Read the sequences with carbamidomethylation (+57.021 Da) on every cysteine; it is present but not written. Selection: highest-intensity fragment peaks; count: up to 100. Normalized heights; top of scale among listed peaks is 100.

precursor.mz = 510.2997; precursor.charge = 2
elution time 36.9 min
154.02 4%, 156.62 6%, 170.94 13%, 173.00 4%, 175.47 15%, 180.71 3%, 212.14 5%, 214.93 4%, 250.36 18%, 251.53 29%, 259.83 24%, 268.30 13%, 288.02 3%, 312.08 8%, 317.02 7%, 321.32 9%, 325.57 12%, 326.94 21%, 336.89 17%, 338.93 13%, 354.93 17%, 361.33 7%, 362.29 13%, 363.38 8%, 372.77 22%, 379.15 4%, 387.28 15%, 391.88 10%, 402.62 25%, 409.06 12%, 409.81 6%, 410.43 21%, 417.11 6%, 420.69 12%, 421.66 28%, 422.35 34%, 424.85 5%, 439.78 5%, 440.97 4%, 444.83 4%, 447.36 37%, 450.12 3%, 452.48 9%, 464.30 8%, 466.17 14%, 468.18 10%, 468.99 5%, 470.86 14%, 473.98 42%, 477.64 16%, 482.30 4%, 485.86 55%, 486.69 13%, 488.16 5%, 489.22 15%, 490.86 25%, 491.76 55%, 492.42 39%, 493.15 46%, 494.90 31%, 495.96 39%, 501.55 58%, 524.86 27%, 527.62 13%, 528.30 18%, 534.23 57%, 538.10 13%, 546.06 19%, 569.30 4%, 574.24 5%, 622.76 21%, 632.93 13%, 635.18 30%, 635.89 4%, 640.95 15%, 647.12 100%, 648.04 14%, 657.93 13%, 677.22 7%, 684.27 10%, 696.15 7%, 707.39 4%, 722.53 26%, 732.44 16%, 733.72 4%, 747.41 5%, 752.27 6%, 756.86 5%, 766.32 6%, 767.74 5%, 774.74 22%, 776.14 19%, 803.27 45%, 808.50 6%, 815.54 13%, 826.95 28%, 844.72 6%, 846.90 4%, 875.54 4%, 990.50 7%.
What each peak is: y2 288.02, y4 534.23, y5 647.12, y7 803.27, b4 372.77, b5 485.86, b6 632.93, b4-H2O 354.93, b5 M+1 486.69, y5 M+1 648.04
Leading candidate: TDGVIFVIR
Certainty: 98%
Alternative assignments: -
Elemental formula: C47H78N12O13; Theoretical neutral mass: 1018.5811 Da; Explained intensity: 21%; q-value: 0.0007; Protein match: Tyrosine-protein kinase CpsD (C8U37_102132, A0A2T5IQE0); Protein positions: 186-194; Organism: Trichococcus patagoniensis

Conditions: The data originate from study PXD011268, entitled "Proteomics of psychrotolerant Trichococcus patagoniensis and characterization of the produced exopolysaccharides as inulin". Species: Trichococcus patagoniensis. Recorded for this sample: strain: DSM 18806T; material: cells; treatment: growth at 0 °C; extract: French press lysate, in-gel tryptic digest; fraction: gel slice d. Proteins were digested with trypsin. Acquisition: CID on LTQ Orbitrap. The fragment scans are low resolution (about ±0.5 m/z).